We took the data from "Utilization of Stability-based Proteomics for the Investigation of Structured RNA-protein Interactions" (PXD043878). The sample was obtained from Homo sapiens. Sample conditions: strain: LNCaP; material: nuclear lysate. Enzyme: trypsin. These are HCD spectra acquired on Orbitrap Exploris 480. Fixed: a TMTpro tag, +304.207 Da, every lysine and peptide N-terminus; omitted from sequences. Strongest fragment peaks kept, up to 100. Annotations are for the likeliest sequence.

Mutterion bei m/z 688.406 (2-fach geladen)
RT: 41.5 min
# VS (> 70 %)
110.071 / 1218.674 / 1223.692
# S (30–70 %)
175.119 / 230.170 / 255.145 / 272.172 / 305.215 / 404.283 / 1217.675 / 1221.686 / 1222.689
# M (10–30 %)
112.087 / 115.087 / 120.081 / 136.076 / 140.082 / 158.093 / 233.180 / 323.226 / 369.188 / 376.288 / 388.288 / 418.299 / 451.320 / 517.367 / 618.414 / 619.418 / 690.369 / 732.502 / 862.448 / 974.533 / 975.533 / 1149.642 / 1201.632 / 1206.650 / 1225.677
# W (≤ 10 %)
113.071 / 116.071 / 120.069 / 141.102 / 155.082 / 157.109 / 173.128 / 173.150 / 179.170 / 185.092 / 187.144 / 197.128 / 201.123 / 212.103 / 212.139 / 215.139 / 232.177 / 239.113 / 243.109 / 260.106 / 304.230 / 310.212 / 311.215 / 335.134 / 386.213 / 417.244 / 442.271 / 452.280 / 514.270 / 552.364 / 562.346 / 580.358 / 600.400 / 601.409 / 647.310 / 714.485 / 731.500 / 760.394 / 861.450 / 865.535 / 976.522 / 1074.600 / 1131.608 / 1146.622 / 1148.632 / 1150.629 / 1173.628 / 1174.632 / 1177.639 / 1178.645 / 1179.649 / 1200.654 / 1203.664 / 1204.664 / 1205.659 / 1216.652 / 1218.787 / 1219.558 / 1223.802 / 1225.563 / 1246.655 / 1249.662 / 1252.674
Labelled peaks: {"175.12": "y1", "272.17": "y2", "386.21": "y3", "514.27": "y4", "404.28": "b1", "517.37": "b2", "618.41": "b3", "731.50": "b4", "157.11": "y1-H2O", "158.09": "y1-NH3", "255.15": "y2-NH3", "369.19": "y3-NH3", "600.40": "b3-H2O", "376.29": "a1", "112.09": "imm. R-NH3", "305.22": "tag ion"}
Top hit: VITIMQNPR (99%)
Mods: only the fixed ones
Formula: C54[13C]7H107N15[15N]2O16S
Calculated mass: 1374.7978 Da
Intensity explained: 23%
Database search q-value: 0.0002
Protein's organism: Homo sapiens
Observed mass: 1374.797 Da
Order not fixed by the main ion series: none